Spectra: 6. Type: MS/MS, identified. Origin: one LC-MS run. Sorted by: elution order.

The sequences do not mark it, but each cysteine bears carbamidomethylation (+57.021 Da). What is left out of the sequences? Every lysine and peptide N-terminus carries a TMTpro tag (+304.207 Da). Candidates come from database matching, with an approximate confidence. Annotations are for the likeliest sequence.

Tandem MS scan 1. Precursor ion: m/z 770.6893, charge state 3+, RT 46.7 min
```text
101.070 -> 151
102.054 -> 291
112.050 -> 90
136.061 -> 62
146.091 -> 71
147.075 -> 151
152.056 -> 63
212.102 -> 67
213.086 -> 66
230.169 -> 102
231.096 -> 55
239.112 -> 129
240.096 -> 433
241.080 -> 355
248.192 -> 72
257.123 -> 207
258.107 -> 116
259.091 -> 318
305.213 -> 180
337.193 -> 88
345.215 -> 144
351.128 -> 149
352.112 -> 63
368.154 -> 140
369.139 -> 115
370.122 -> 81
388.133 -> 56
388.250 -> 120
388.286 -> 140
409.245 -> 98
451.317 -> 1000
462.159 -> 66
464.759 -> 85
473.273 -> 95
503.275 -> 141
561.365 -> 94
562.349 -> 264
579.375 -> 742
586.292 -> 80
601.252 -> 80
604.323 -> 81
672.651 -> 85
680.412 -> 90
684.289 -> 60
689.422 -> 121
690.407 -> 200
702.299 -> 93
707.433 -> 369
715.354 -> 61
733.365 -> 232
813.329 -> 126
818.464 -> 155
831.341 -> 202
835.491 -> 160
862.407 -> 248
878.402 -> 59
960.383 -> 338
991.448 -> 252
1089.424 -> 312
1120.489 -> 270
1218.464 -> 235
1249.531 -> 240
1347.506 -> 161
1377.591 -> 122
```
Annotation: 451.317 [y1 +K]; 579.375 [y2 +Q]; 707.433 [y3 +Q]; 835.491 [y4 +Q]; 601.252 [b2 +T[Phospho]D]; 702.299 [b3 +T]; 831.341 [b4 +E]; 960.383 [b5 +E]; 1089.424 [b6 +E]; 1218.464 [b7 +E]; 1347.506 [b8 +E]; 561.365 [y2-H2O]; 562.349 [y2-NH3]; 689.422 [y3-H2O]; 690.407 [y3-NH3]; 818.464 [y4-NH3]; 503.275 [b2-H3PO4]; 604.323 [b3-H3PO4]; 684.289 [b3-H2O]; 733.365 [b4-H3PO4]; 813.329 [b4-H2O]; 862.407 [b5-H3PO4]; 991.448 [b6-H3PO4]; 1120.489 [b7-H3PO4]; 1249.531 [b8-H3PO4]; 1377.591 [b9-H3PO4]; 213.086 [int TE-H2O]; 231.096 [int TE]; 240.096 [int EQ-H2O]; 241.080 [int EE-H2O]; 257.123 [int QQ]; 258.107 [int EQ]; 259.091 [int EE]; 370.122 [int EEE-H2O]; 388.133 [int EEE]; 101.070 [imm. Q]; 102.054 [imm. E]; 305.213 [intact tag]
Assignment: T[Phospho]DTEEEEEQQQQK
Probability correct: 99%

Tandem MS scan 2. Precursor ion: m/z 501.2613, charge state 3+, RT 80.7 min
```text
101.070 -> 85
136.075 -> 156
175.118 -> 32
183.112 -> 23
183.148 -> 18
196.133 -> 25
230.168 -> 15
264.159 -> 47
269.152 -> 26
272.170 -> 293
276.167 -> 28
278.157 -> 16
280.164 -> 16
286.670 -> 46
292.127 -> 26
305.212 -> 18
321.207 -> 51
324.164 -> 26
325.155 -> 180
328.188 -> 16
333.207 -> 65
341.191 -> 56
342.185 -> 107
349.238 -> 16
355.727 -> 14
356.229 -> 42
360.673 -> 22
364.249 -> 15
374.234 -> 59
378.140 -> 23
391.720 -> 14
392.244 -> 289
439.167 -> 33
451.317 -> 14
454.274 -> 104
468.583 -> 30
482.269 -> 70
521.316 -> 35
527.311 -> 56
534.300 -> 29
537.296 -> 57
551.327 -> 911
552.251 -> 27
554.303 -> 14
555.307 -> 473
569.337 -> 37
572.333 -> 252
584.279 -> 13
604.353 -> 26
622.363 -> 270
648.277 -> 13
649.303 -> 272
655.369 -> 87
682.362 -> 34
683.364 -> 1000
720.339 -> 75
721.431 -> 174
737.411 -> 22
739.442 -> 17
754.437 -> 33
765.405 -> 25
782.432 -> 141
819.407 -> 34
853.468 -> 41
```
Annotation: 175.118 [y1 +R]; 272.170 [y2 +P]; 439.167 [y3 +S[Phospho]]; 552.251 [y4 +L]; 649.303 [y5 +P]; 325.155 [y5(2+)]; 720.339 [y6 +A]; 360.673 [y6(2+)]; 819.407 [y7 +V]; 392.244 [b1 +S]; 555.307 [b2 +Y]; 683.364 [b3 +Q]; 782.432 [b4 +V]; 853.468 [b5 +A]; 341.191 [y3-H3PO4]; 454.274 [y4-H3PO4]; 551.327 [y5-H3PO4]; 276.167 [y5-H3PO4(2+)]; 622.363 [y6-H3PO4]; 721.431 [y7-H3PO4]; 537.296 [b2-H2O]; 765.405 [b4-NH3]; 364.249 [a1]; 527.311 [a2]; 655.369 [a3]; 754.437 [a4]; 292.127 [int YQ]; 378.140 [int PLS[Phospho]]; 101.070 [imm. Q]; 136.075 [imm. Y]; 305.212 [intact tag]
Assignment: SYQVAPLS[Phospho]PR
Probability correct: 99%

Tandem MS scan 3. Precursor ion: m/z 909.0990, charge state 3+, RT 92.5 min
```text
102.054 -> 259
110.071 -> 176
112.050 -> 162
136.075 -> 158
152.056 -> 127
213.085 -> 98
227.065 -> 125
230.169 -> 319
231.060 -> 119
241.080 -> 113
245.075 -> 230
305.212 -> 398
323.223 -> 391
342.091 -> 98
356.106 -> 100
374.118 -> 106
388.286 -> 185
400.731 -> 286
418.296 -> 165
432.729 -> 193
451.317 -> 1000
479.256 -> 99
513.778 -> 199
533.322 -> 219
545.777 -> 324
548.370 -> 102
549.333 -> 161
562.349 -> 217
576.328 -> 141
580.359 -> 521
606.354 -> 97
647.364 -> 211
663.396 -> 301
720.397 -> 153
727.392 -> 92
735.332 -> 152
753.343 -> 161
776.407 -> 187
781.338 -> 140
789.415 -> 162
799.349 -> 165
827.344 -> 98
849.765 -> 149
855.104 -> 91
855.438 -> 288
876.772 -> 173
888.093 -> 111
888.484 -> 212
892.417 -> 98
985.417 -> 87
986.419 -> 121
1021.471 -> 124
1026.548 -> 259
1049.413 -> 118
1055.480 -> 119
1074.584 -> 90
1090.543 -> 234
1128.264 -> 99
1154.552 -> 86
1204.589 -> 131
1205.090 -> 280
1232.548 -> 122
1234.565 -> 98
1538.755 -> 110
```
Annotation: 451.317 [y1 +K]; 580.359 [y2 +E]; 727.392 [y3 +M[Oxidation]]; 432.729 [y4(2+) +H]; 1090.543 [y6 +PE]; 545.777 [y6(2+)]; 549.333 [b2 +PF]; 606.354 [b3 +G]; 720.397 [b4 +N]; 562.349 [y2-H2O]; 663.396 [y3-CH4SO]; 400.731 [y4-CH4SO(2+)]; 1026.548 [y6-CH4SO]; 513.778 [y6-CH4SO(2+)]; 789.415 [b5-H3PO4]; 888.484 [b6-H3PO4]; 1055.480 [b7-H2O]; 1074.584 [b8-H3PO4]; 1154.552 [b8-H2O]; 102.054 [imm. E]; 110.071 [imm. H]; 136.075 [imm. Y]; 305.212 [intact tag]
Assignment: PFGNS[Phospho]VSVYNGEPEHM[Oxidation]EK
Probability correct: 98%

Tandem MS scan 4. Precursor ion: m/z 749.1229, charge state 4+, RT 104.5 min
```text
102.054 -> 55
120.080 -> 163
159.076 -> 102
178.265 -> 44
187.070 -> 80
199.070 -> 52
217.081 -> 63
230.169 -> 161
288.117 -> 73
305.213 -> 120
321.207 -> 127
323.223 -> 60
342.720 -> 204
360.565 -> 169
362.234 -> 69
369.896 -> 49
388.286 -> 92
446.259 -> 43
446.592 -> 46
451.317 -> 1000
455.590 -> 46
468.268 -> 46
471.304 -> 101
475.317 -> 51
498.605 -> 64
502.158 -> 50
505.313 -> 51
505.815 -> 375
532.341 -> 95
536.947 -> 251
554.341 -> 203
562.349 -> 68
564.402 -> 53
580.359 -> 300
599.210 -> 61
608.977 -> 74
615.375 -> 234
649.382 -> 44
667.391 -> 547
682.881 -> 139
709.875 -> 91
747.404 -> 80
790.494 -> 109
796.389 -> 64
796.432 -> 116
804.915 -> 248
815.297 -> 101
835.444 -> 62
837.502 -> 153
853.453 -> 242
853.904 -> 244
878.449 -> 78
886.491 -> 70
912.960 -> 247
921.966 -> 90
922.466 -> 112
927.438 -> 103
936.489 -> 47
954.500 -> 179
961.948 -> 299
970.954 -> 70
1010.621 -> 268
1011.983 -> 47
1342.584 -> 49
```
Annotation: 451.317 [y1 +K]; 580.359 [y2 +E]; 667.391 [y3 +S]; 796.432 [y4 +E]; 853.453 [y5 +G]; 954.500 [y6 +T]; 362.234 [b1 +G]; 471.304 [b3(2+) +FK]; 796.389 [b8(2+)]; 853.904 [b9(2+) +D]; 927.438 [b10(2+) +F]; 970.954 [b11(2+) +S]; 562.349 [y2-H2O]; 649.382 [y3-H2O]; 835.444 [y5-H2O]; 936.489 [y6-H2O]; 1010.621 [b4-H3PO4]; 505.815 [b4-H3PO4(2+)]; 554.341 [b5-H3PO4(2+)]; 682.881 [b7-H3PO4(2+)]; 747.404 [b8-H3PO4(2+)]; 804.915 [b9-H3PO4(2+)]; 878.449 [b10-H3PO4(2+)]; 921.966 [b11-H3PO4(2+)]; 961.948 [b11-H2O(2+)]; 1011.983 [b12-NH3(2+)]; 159.076 [int TG]; 187.070 [int GE]; 199.070 [int ES-H2O]; 217.081 [int ES]; 288.117 [int TGE]; 502.158 [int PCED]; 599.210 [int PPCED]; 102.054 [imm. E]; 120.080 [imm. F]; 305.213 [intact tag]; 922.466 [b11-H3PO4(2+) M+1]
Assignment: GFKS[Phospho]PPCEDFSVTGESEK
Probability correct: 99%

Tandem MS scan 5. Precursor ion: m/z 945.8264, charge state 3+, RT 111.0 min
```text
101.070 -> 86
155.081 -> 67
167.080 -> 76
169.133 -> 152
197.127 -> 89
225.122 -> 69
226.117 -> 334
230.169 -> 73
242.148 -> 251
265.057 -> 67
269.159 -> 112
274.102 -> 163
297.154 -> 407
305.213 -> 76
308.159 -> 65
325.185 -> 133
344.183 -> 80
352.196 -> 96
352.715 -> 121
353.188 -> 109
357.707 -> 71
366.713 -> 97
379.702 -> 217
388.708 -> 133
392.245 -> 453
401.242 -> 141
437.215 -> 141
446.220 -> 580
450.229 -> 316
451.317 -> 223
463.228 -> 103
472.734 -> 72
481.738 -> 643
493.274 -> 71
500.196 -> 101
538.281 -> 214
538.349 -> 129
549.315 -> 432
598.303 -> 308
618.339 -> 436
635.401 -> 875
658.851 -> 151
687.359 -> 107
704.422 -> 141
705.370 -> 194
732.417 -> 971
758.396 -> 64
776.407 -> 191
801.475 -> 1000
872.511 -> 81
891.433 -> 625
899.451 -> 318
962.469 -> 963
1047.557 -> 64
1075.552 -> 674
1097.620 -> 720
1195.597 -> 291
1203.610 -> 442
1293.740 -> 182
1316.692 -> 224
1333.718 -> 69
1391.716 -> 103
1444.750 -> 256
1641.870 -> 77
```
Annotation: 451.317 [y1 +K]; 538.349 [y2 +S]; 635.401 [y3 +P]; 899.451 [y5 +PS[Phospho]]; 450.229 [y5(2+)]; 1195.597 [y9]; 598.303 [y9(2+)]; 1391.716 [y11 +PV]; 392.245 [b1 +S]; 618.339 [b3 +PE]; 705.370 [b4 +S]; 776.407 [b5 +A]; 891.433 [b6 +D]; 962.469 [b7 +A]; 1075.552 [b8 +L]; 1203.610 [b9 +Q]; 1316.692 [b10 +L]; 1444.750 [b11 +Q]; 704.422 [y4-H3PO4]; 352.715 [y4-H3PO4(2+)]; 801.475 [y5-H3PO4]; 401.242 [y5-H3PO4(2+)]; 872.511 [y6-H3PO4]; 1097.620 [y9-H3PO4]; 549.315 [y9-H3PO4(2+)]; 1293.740 [y11-H3PO4]; 687.359 [b4-H2O]; 758.396 [b5-H2O]; 1047.557 [a8]; 155.081 [int PG]; 169.133 [int PV-CO]; 197.127 [int PV]; 226.117 [int QP]; 242.148 [int LQ]; 265.057 [int PS[Phospho]]; 274.102 [int SAD]; 297.154 [int PGAA]; 325.185 [int QPV]; 493.274 [int PVPGAA]; 500.196 [int PESAD]; 101.070 [imm. Q]; 305.213 [intact tag]
Assignment: SPESADALQLQPVPGAAPS[Phospho]PSK
Probability correct: 99%

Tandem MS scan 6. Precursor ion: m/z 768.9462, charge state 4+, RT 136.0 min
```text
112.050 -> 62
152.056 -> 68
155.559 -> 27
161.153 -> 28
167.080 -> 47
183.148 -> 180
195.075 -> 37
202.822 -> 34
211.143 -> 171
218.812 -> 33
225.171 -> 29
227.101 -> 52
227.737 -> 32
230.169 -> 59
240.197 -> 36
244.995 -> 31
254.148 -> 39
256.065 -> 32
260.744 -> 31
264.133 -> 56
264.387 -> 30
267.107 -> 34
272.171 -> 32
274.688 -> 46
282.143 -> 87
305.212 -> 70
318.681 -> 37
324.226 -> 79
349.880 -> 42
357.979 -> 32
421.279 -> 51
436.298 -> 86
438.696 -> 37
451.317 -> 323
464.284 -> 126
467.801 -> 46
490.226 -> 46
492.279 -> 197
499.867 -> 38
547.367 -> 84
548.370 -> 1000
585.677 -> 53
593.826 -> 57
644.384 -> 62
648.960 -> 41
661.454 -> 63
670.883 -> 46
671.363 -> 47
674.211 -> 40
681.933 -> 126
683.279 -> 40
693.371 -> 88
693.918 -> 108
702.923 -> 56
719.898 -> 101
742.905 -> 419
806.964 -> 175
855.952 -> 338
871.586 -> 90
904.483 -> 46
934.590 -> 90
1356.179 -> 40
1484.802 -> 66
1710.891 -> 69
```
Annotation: 451.317 [y1 +K]; 548.370 [y2 +P]; 274.688 [y2(2+)]; 661.454 [y3 +L]; 871.586 [y5 +PL]; 436.298 [y5(2+)]; 681.933 [y10(2+)]; 593.826 [b5(2+)]; 693.371 [b7(2+) +AQ]; 1484.802 [b8 +V]; 742.905 [b8(2+)]; 1710.891 [b10 +PE]; 855.952 [b10(2+)]; 904.483 [b11(2+) +P]; 934.590 [b3-H3PO4]; 467.801 [b3-H3PO4(2+)]; 644.384 [b7-H3PO4(2+)]; 693.918 [b8-H3PO4(2+)]; 806.964 [b10-H3PO4(2+)]; 183.148 [int PL-CO]; 211.143 [int PL]; 227.101 [int PE]; 264.133 [int PPS-H2O]; 282.143 [int PPS]; 324.226 [int LPL]; 421.279 [int PLPL]; 492.279 [int PPSPL]; 305.212 [intact tag]
Assignment: KQS[Phospho]PGAQVPEPPSPLPLLPK
Probability correct: 98%

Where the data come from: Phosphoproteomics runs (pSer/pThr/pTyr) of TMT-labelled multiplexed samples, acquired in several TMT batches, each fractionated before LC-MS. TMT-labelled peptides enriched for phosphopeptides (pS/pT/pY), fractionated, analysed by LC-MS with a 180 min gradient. The sample: fraction: 1. Cleavage enzyme: trypsin. The peptide ions were fragmented by HCD.